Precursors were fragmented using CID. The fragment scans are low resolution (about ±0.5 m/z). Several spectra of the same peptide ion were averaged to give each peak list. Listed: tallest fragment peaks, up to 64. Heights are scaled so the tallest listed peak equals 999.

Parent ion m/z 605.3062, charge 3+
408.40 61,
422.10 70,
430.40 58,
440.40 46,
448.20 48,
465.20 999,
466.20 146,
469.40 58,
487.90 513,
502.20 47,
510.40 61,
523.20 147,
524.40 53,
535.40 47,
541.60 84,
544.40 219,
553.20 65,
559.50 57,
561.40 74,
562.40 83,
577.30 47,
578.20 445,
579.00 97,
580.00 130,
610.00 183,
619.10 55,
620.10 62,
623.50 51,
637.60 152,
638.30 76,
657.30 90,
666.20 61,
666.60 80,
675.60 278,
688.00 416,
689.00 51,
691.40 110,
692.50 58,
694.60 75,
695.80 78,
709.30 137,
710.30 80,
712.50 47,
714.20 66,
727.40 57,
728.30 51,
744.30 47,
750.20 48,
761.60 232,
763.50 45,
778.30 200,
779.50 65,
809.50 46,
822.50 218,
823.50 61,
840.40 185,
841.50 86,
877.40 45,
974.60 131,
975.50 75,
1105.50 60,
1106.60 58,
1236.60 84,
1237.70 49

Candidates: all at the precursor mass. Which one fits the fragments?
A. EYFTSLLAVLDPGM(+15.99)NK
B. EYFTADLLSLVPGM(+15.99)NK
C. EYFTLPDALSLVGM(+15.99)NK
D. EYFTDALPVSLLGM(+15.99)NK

The answer is D. Count the b and y ions that match: 8 for A, 13 for B, 8 for C and 18 for D.

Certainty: very high
Fragment matches:
y4-NH3	448.20
y4	465.20
y4 iso1	466.20
b8 2+	469.40
y9 2+	487.90
b4-H2O	523.20
y10 2+	544.40
b10 2+	562.40
y5	578.20
y11 2+	580.00
b11-H2O 2+	610.00
y12 2+	637.60
b5-H2O	638.30
b12-H2O 2+	666.60
b12 2+	675.60
y13 2+	688.00
y6	691.40
y6 iso1	692.50
b6-H2O	709.30
b6-H2O iso1	710.30
b6	727.40
y14 2+	761.60
y7	778.30
b7	840.40
b7 iso1	841.50
y8	877.40
y9	974.60
y9 iso1	975.50
b10-H2O	1105.50
b11	1236.60
b11 iso1	1237.70